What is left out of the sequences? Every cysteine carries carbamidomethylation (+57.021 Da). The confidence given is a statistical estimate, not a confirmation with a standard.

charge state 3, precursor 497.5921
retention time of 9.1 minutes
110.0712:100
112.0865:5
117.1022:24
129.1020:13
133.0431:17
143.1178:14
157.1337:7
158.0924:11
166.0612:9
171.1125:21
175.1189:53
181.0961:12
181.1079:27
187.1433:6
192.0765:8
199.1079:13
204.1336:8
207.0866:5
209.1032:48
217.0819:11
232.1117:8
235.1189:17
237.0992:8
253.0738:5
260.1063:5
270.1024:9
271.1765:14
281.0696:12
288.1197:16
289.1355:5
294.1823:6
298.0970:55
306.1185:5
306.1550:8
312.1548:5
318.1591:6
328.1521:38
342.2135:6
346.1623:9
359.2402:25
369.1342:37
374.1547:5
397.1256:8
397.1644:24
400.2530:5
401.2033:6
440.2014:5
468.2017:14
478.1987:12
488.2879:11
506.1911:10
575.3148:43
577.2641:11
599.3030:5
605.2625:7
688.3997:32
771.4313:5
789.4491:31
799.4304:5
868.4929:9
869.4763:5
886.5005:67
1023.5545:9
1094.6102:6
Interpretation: VCHAHPTLSEALR (confidence 99%)
PTMs: only the fixed ones | Elemental formula: C63H103N21O19S | Monoisotopic mass: 1489.7460 Da | Precursor error: +5.7 ppm | Source protein: dihydrolipoyl dehydrogenase (CLF_110627, H2KSW9) | Protein's organism: Clonorchis sinensis | Measured neutral mass: 1489.754 Da | Residues whose order the peaks leave open: V1-C2, A11-L12
Matched peaks:
110.0712:100 immonium H
112.0865:5 immonium R-NH3
117.1022:24 ?
129.1020:13 ?
133.0431:17 immonium C(cam)
143.1178:14 ?
157.1337:7 ?
158.0924:11 y1-NH3
166.0612:9 ?
171.1125:21 internal PT-CO
175.1189:53 y1
181.0961:12 internal PT-H2O
181.1079:27 internal HA-CO
187.1433:6 ?
192.0765:8 ?
199.1079:13 internal PT
204.1336:8 ?
207.0866:5 ?
209.1032:48 internal HA
217.0819:11 internal SE
232.1117:8 a2
235.1189:17 internal HP
237.0992:8 ?
253.0738:5 ?
260.1063:5 b2
270.1024:9 internal CH-CO
271.1765:14 y2-NH3
281.0696:12 ?
288.1197:16 internal SEA
289.1355:5 ?
294.1823:6 ?
298.0970:55 internal CH
306.1185:5 ?
306.1550:8 internal AHP
312.1548:5 ?
318.1591:6 ?
328.1521:38 ?
342.2135:6 y3-NH3
346.1623:9 internal HAH
359.2402:25 y3
369.1342:37 internal CHA
374.1547:5 ?
397.1256:8 ?
397.1644:24 b3
400.2530:5 ?
401.2033:6 internal LSEA
440.2014:5 ?
468.2017:14 b4
478.1987:12 ?
488.2879:11 y4
506.1911:10 internal CHAH
575.3148:43 y5
577.2641:11 a5
599.3030:5 internal PTLSEA
605.2625:7 b5
688.3997:32 y6
771.4313:5 y7-H2O
789.4491:31 y7
799.4304:5 ?
868.4929:9 y8-H2O
869.4763:5 y8-NH3
886.5005:67 y8
1023.5545:9 y9
1094.6102:6 ?

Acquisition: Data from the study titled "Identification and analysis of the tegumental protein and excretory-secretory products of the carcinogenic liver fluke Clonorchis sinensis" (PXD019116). The study's record names Rattus norvegicus and Clonorchis sinensis. Experimental condition: time: adult stage. The proteins had been digested by trypsin. Analysis was carried out on LTQ Orbitrap Elite.